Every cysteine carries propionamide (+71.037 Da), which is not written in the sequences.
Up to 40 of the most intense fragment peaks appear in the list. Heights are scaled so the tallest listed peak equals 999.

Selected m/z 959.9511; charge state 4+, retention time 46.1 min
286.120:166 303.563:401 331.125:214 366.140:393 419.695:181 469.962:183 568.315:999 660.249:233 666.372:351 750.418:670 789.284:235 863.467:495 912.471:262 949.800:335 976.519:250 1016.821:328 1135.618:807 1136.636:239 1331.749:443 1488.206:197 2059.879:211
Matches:
1. SDQEEAEGQQAEEDKPDGPAPEPAPVPASHVGGELIR - 0.60
2. other - 0.40
Annotation: b(3) at 331.125, y(11)^2 at 568.315, b(6) at 660.249, y(13)^2 at 666.372, y(15)^2 at 750.418, b(7) at 789.284, y(17)^2 at 863.467, y(27)^3 at 912.471, y(30)^3 at 1016.821, y(11) at 1135.618, y(13) at 1331.749

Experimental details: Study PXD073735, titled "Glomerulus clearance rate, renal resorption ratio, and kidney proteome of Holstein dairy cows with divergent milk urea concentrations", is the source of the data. Sample species: Bos taurus. Recorded for this sample: strain: German Holstein; material: kidney cortex and medulla; medium: total mixed ration, 15% crude protein. Digestion of the proteins employed trypsin. Run on Q Exactive HF.